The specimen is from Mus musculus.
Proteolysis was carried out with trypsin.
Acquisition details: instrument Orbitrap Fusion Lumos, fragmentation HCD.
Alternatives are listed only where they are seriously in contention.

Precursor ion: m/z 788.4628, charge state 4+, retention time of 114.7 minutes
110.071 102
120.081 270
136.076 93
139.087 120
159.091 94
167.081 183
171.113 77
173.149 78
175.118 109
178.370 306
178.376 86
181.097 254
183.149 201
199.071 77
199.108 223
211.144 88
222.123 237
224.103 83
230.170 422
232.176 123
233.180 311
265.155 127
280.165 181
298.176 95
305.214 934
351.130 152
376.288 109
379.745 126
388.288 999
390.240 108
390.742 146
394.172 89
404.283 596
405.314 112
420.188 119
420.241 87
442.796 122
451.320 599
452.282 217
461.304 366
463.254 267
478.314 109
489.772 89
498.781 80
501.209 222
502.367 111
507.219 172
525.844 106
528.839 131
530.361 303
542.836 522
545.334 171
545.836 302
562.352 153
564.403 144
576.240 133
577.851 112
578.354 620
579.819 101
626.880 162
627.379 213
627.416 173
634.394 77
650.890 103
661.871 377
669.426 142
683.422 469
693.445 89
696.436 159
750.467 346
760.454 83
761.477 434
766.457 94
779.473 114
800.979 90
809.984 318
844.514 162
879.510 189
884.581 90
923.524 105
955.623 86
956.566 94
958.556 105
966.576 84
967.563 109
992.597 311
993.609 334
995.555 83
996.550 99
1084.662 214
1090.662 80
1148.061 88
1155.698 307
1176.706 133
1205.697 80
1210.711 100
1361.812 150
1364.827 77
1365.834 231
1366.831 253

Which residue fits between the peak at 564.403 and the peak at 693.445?
The interval measures 129.042 and matches glutamate (E), residue mass 129.043.

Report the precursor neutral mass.
The calculation (m/z − 1.00728) × 4 returns 3149.822 Da.

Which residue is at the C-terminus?
Residue: lysine (K).

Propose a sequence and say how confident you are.
[TMTpro]-FK[TMTpro]AEAPLPS[Phospho]PK[TMTpro]LEGEIK[TMTpro] - almost certain, 99%

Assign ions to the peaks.
mz,ion
120.081,immonium F
305.214,cleaved tag
442.796,b(2)(2+)
451.320,y(1)
452.282,b(1)
478.314,b(3)(2+)
542.836,b(4)(2+)
564.403,y(2)
578.354,b(5)(2+)
626.880,b(6)(2+)
627.379,b(6)(2+) M+1
683.422,b(7)(2+)
693.445,y(3)
750.467,y(4)
761.477,y(8)(2+)
766.457,b(9)-H3PO4(2+)
844.514,y(10)-H3PO4(2+)
879.510,y(5)
884.581,b(2)
955.623,b(3)
958.556,int(PK[TMTpro]LEGE)
992.597,y(6)
1084.662,b(4)
1155.698,b(5)
1365.834,b(7)
1366.831,b(7) M+1

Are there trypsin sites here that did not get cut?
Missed cleavage count: 2; located after K2 and K11.

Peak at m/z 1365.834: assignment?
What appears at m/z 1365.834 is b(7), namely the first 7 residues (FKAEAPL), charge 1+.